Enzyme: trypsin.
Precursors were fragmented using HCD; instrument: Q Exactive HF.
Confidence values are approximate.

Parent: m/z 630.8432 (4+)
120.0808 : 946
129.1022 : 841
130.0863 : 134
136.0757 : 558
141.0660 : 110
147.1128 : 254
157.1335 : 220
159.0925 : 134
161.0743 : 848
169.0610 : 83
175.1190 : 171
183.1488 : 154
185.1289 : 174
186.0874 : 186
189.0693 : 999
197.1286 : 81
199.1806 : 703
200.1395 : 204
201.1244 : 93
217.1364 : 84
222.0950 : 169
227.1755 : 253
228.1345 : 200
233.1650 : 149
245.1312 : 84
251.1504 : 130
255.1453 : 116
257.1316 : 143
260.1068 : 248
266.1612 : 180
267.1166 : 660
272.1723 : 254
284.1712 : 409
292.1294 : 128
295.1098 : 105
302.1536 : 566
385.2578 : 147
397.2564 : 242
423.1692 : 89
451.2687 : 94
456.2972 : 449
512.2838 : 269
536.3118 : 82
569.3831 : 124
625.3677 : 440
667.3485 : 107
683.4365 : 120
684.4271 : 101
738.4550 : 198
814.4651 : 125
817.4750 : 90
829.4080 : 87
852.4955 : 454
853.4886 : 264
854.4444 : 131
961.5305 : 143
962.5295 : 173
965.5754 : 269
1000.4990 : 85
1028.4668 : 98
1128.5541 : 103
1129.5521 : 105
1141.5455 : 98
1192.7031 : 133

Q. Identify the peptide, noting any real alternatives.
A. GMLIANNEEDLKNILNIIDIHK 0.99

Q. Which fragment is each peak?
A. y1 at 147.1128, y2 at 284.1712, y3 at 397.2564, y4 at 512.2838, y5 at 625.3677, y6 at 738.4550, y7 at 852.4955, y8 at 965.5754, y10 at 1192.7031, b2 at 189.0693, b3 at 302.1536, y1-18 at 129.1022, y1-17 at 130.0863, y2-18 at 266.1612, a2 at 161.0743
Looks chimeric with: MYQFLDKFMNIALPR (3+), giving y1 at 175.1190, y2 at 272.1723, b2 at 295.1098, y3 at 385.2578, b3 at 423.1692, y7 at 814.4651, y8 at 961.5305